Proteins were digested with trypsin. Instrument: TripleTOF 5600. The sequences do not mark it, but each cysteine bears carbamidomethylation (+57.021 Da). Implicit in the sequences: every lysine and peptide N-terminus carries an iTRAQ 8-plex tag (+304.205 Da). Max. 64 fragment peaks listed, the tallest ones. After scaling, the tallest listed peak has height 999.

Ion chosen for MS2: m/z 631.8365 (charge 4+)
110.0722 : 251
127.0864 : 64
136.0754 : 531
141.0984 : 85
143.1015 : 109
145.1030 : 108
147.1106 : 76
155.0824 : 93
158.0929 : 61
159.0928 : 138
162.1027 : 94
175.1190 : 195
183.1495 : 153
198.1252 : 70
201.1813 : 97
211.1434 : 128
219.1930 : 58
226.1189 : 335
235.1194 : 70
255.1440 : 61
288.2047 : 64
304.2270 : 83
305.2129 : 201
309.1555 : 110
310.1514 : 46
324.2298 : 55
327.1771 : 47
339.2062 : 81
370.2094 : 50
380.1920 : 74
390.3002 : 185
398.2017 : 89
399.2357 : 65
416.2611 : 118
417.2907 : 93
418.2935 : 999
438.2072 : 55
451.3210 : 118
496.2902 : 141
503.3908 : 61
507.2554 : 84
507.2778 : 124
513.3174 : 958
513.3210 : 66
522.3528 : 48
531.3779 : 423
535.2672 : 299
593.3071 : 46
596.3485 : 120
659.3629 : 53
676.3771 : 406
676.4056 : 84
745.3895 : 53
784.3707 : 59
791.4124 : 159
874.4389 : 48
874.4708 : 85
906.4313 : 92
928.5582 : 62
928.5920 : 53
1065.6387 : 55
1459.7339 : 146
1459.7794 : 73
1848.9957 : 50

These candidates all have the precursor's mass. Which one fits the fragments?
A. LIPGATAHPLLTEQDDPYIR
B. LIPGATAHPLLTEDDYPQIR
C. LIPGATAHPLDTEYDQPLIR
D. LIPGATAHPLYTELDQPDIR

B: LIPGATAHPLLTEDDYPQIR. Looking at matched b and y ions, we get 8 for A, 13 for B, 7 for C and 7 for D.

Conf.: firm, 99%
Peaks accounted for:
y1: 175.1190
y2: 288.2047
y3: 416.2611
y4: 513.3174
y5: 676.3771
y6: 791.4124
y7: 906.4313
y12: 1459.7339
b1: 418.2935
b2: 531.3779
b7: 928.5920
b8: 1065.6387
b15: 1848.9957
y1-NH3: 158.0929
y3-NH3: 399.2357
y4-NH3: 496.2902
y5-NH3: 659.3629
a1: 390.3002
a2: 503.3908
PG-CO internal: 127.0864
PG internal: 155.0824
IP-CO internal: 183.1495
PQ-CO internal: 198.1252
IP internal: 211.1434
PQ internal: 226.1189
HP internal: 235.1194
TAH internal: 310.1514
PLL internal: 324.2298
PGATA internal: 398.2017
imm. H: 110.0722
imm. Y: 136.0754
intact tag: 305.2129